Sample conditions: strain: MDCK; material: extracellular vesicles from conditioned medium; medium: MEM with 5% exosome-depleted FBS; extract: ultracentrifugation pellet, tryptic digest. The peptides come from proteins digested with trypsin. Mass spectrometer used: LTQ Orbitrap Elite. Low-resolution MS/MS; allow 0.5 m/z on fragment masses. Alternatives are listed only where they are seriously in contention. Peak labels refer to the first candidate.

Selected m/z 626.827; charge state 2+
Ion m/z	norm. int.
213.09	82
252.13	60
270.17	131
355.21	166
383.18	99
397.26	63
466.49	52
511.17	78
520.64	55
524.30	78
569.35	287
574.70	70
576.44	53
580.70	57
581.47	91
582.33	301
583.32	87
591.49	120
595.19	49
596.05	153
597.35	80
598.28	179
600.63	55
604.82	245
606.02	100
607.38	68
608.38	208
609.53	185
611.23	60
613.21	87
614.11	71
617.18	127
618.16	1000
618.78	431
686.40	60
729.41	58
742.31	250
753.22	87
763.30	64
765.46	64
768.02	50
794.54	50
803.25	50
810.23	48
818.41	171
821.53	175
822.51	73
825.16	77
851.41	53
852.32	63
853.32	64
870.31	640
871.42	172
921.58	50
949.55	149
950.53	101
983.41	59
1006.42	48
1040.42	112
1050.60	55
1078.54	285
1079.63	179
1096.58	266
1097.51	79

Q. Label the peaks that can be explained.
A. precursor-H2O^2 at 618.16, precursor-NH3^2 at 618.78, b9 at 1078.54, y9 at 1096.58, b5-NH3 at 608.38, b9 M+1 at 1079.63, b7 at 821.53, y8 or b8 at 949.55, a5 at 597.35, y9 M+1 at 1097.51, b4 at 524.30, b7 M+1 at 822.51, b5-H2O at 607.38, y6 at 729.41, a9 at 1050.60, a8 at 921.58

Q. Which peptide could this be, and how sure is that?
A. RFGYTPVQER
Confidence: 0.98
Not ruled out: none found

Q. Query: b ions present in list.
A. b4, b7 and b9.

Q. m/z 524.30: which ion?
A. m/z 524.30, ion b4, the first 4 residues (RFGY), charge 1+.

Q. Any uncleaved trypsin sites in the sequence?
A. Yes, 1: after R1.